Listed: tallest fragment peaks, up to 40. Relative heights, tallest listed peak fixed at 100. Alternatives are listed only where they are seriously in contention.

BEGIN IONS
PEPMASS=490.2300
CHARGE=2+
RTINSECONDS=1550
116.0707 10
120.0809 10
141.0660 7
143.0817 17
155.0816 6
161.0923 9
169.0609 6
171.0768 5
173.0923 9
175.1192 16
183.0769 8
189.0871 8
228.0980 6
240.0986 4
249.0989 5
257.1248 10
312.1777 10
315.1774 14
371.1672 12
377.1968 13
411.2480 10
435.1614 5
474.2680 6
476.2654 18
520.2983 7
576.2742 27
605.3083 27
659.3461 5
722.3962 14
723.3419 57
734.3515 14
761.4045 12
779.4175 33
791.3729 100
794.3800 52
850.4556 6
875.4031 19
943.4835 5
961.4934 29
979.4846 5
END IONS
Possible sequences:
#1 STGEEVAMR [secure, 99%]
Calculated monoisotopic mass: 978.4440 Da
Mass error: +1.4 ppm
Intensity explained: 34%
Backbone bonds with an ion: 6 of 8
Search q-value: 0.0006
From protein: Prelamin-A/C (LMNA, P02545)
Neutral mass: 978.445 Da
Order not shown by the fragments: S1-T2, A7-M8
Fragment assignments:
175.1192 y1
377.1968 y3
476.2654 y4
605.3083 y5
734.3515 y6
791.3729 y7
189.0871 b2
171.0768 b2-H2O
228.0980 b3-H2O
161.0923 a2

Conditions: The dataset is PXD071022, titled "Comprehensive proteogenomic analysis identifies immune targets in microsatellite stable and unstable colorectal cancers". The sample analysed here came from Homo sapiens. Sample conditions: material: primary tumor tissue (colon); clinical group: colorectal adenocarcinoma; extract: HLA class I peptides (W6/32 immunoprecipitation). The peptides were not produced by a protease digestion step. Acquired on Orbitrap Ascend.